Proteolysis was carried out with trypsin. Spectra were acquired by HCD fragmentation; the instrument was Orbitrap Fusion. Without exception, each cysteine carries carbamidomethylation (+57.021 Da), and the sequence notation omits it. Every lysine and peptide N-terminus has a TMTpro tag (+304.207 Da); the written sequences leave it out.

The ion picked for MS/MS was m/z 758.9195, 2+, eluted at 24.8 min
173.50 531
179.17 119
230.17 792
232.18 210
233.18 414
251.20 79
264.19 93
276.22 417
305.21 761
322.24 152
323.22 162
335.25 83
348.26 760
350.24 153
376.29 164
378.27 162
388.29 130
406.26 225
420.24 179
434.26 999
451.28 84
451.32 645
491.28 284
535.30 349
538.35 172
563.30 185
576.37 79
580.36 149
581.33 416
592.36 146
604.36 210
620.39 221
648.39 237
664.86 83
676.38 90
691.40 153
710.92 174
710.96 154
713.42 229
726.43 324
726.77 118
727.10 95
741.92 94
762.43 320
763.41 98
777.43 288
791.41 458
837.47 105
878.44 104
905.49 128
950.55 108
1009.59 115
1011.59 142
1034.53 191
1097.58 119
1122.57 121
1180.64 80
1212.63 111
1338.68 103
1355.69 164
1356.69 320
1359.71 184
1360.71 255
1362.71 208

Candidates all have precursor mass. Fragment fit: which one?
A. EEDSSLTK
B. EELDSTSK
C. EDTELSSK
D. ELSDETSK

Best fit: B

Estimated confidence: 0.99
Identified fragments:
m/z 305.21: cleaved tag
m/z 406.26: a1
m/z 434.26: b1
m/z 451.32: y1
m/z 535.30: a2
m/z 538.35: y2
m/z 563.30: b2
m/z 648.39: a3
m/z 676.38: b3
m/z 726.43: y4
m/z 763.41: a4
m/z 791.41: b4
m/z 878.44: b5